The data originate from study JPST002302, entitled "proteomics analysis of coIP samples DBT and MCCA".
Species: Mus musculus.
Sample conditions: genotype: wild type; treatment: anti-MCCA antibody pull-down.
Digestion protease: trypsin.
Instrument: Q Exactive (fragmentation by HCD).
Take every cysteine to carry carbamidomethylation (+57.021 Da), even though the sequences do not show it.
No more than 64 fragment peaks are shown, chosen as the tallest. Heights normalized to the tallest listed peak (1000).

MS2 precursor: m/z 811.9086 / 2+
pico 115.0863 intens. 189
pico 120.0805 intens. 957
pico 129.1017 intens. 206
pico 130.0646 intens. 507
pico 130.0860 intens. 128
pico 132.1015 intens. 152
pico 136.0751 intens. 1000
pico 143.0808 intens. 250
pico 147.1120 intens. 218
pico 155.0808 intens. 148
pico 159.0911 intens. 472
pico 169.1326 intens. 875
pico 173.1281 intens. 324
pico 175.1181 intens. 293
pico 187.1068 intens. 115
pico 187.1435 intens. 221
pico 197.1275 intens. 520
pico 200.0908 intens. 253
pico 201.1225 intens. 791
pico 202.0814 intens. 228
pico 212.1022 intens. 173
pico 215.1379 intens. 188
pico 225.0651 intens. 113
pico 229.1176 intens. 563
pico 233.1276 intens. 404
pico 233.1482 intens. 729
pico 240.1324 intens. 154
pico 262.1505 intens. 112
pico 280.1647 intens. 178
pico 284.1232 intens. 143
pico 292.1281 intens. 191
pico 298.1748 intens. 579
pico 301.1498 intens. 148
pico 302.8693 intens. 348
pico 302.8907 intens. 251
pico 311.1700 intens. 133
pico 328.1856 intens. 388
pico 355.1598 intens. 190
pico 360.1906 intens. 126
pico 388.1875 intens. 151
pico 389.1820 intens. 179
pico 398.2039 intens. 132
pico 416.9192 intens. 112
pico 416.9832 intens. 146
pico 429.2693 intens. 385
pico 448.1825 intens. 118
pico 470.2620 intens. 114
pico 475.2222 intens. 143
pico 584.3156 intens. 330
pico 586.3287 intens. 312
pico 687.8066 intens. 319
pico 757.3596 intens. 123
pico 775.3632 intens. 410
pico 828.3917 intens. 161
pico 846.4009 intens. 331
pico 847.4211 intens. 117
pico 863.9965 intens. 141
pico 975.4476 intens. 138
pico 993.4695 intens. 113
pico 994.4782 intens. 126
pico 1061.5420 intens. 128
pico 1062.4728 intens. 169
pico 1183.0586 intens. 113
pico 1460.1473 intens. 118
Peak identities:
  132.1015 y1 +L
  233.1482 y2 +T
  429.2693 y4 +PV
  229.1176 b2 +DI
  328.1856 b3 +V
  475.2222 b4 +M(ox)
  775.3632 b7 +TQA
  846.4009 b8 +A
  993.4695 b9 +F
  215.1379 y2-18
  757.3596 b7-18
  828.3917 b8-18
  201.1225 a2
  280.1647 int. PVT-18
  298.1748 int. PVT
  301.1498 int. TQA
  311.1700 int. NPV
  398.2039 int. SNPV
  448.1825 int. M(ox)TQA
  120.0805 imm. F
  994.4782 b9 isotope
Best candidate: DIVM(ox)TQAAFSNPVTL (99%)
Formula: C71H115N17O24S | Theoretical neutral mass: 1621.8022 Da | Intensity explained: 39% | Backbone bonds with an ion: 9 of 14 | Observed mass: 1621.803 Da | Specificity: one end was not made by the enzyme